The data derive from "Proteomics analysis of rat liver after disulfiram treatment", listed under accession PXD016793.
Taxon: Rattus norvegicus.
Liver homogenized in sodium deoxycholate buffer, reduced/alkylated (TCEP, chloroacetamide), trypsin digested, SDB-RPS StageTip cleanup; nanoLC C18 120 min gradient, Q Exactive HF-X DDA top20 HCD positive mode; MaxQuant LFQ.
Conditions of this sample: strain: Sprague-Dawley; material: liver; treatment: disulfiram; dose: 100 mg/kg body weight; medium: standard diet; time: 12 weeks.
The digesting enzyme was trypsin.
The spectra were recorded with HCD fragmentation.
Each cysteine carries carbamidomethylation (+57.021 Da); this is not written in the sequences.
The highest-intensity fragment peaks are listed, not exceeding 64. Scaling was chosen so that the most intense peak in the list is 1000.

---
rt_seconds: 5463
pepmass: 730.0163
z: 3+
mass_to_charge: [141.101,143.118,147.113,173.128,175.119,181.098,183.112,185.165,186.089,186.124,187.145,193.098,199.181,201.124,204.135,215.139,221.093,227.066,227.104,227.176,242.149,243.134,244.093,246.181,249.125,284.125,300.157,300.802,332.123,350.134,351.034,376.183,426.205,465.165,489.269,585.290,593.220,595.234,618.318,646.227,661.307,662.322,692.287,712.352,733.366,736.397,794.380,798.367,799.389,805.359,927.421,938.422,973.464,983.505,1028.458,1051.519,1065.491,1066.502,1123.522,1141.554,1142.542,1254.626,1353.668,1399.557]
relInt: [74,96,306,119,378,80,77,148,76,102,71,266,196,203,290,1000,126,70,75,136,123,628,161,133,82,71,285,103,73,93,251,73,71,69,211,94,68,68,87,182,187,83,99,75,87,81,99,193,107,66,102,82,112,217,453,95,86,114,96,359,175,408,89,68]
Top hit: IEGYEDQVLITEHGDLGN(+0.98)GK
Chance of being right: 98%
Calculated monoisotopic mass: 2187.0332 Da
Matched intensity: 57%
Bonds covered: 12 of 19
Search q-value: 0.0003
Source protein: F-actin-capping protein subunit alpha-2 (Capza2, Q3T1K5)
Measured neutral mass: 2187.027 Da
Residues the ladder does not order: I1-E2, Y4-V8, G14-D15, G17-N18
Peak labels: y1 at 147.11, y2 at 204.14, y4 at 376.18, y5 at 489.27, y7 at 661.31, y8 at 798.37, y9 at 927.42, y10 at 1028.46, y11 at 1141.55, y12 at 1254.63, y18++ at 973.46, b2 at 243.13, b3 at 300.16, y2-H2O at 186.12, y11-H2O at 1123.52, a2 at 215.14, internal GY-CO at 193.10, internal LI-CO at 199.18, internal GY at 221.09, internal LI at 227.18, internal DQ at 244.09, internal EGY-H2O at 332.12, internal EGY at 350.13, internal GYED at 465.17